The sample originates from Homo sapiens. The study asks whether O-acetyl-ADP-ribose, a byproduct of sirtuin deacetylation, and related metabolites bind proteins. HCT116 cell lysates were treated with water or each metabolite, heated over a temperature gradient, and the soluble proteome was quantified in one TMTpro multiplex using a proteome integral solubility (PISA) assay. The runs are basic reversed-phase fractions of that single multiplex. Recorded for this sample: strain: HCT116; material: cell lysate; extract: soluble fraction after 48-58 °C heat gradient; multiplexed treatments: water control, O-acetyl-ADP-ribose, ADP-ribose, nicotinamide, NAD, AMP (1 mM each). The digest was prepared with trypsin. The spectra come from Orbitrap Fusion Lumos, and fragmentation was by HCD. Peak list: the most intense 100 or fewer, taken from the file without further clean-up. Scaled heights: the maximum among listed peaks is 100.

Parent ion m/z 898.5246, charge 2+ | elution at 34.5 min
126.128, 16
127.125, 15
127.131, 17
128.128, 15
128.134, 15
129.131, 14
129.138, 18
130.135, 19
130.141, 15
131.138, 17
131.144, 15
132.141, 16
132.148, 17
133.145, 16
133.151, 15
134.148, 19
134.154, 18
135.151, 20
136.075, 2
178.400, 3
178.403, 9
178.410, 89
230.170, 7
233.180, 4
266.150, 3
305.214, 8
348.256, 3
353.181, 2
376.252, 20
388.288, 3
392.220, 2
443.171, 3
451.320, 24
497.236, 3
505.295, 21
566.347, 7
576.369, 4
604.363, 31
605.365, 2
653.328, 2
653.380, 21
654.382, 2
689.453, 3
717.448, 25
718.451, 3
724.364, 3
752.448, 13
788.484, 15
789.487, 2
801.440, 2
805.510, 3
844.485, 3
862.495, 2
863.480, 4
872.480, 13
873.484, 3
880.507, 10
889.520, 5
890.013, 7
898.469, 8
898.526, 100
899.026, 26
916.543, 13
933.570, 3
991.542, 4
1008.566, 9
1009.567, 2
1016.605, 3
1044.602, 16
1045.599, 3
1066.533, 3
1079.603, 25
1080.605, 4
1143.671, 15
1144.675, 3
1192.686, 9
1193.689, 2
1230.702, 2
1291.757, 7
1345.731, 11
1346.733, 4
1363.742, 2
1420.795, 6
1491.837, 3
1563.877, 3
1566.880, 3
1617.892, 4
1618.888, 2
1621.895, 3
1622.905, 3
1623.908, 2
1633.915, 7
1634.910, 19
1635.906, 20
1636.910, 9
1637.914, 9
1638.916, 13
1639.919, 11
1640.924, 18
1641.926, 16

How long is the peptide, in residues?
Length: 11 residues.

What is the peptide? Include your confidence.
[TMTpro]-AEVIAQQVSDK[TMTpro] (0.99)

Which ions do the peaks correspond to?
126.128 -> reporter | 127.125 -> reporter | 127.131 -> reporter | 128.128 -> reporter | 128.134 -> reporter | 129.131 -> reporter | 129.138 -> reporter | 130.135 -> reporter | 130.141 -> reporter | 131.138 -> reporter | 131.144 -> reporter | 132.141 -> reporter | 132.148 -> reporter | 133.145 -> reporter | 133.151 -> reporter | 134.148 -> reporter | 134.154 -> reporter | 135.151 -> reporter | 305.214 -> intact tag | 348.256 -> a1 | 376.252 -> b1 | 451.320 -> y1 | 505.295 -> b2 | 566.347 -> y2 | 576.369 -> a3 | 604.363 -> b3 | 605.365 -> b3 13C | 653.380 -> y3 | 654.382 -> y3 13C | 689.453 -> a4 | 717.448 -> b4 | 718.451 -> b4 13C | 752.448 -> y4 | 788.484 -> b5 | 789.487 -> b5 13C | 862.495 -> y5-H2O | 863.480 -> y5-NH3 | 880.507 -> y5 | 889.520 -> precursor-H2O^2 | 890.013 -> precursor-NH3^2 | 898.526 -> precursor^2 | 899.026 -> precursor^2 13C | 916.543 -> b6 | 991.542 -> y6-NH3 | 1008.566 -> y6 | 1009.567 -> y6 13C | 1016.605 -> a7 | 1044.602 -> b7 | 1045.599 -> b7 13C | 1079.603 -> y7 | 1080.605 -> y7 13C | 1143.671 -> b8 | 1144.675 -> b8 13C | 1192.686 -> y8 | 1193.689 -> y8 13C | 1230.702 -> b9 | 1291.757 -> y9 | 1345.731 -> b10 | 1346.733 -> b10 13C | 1420.795 -> y10

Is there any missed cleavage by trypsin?
No site was missed.

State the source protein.
NADP-dependent malic enzyme (ME1, P48163), residues 482 to 492.